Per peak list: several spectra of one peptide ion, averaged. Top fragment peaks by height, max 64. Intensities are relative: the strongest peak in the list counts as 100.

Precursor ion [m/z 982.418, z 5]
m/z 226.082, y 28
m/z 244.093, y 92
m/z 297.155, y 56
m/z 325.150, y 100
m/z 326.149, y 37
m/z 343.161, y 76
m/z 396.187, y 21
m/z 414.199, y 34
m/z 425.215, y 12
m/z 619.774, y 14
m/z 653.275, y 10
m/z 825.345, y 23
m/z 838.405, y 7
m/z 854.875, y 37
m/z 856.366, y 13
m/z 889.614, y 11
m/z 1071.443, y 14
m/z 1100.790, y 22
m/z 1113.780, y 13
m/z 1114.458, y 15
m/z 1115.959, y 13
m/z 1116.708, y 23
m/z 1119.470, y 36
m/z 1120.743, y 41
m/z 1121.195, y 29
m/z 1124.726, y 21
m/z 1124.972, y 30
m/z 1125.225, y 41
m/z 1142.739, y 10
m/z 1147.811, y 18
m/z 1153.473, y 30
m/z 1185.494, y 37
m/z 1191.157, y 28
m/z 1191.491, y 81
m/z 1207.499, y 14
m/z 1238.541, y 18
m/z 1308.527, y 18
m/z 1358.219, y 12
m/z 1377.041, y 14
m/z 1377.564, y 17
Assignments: b2-H2O = 226.08; b2 = 244.09; b3-H2O = 325.15; internal-PNN = 326.15; b3 = 343.16; b4-H2O = 396.19; b4 = 414.20; internal-PNNV = 425.22; y5 = 653.28; b8 = 838.41; y14^2 = 854.88; y29^3 = 1071.44; y31^3 = 1119.47; y33^3 = 1191.16; y33^3+i = 1191.49; y21^2 = 1207.50; b12 = 1238.54; y23^2 = 1308.53
Potential peptides:
* ENVAPNNVDNNGVNTGSGGTMLHSDGSSMNNDGMTKDEEHKNTMC(cam)K (90%)
PTMs: carbamidomethylation on C45
Formula: C191H307N63O79S5
Explained intensity: 57%
Species: Escherichia coli
Order not fixed by the main ion series: E1-N2, P5-V8, D9-G12, N14-T15, G16-S17, G18-H23, S24-D25, G26-D32, G33-K41, N42-K46

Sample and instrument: Origin (species): Escherichia coli. Ion dissociation was performed by HCD.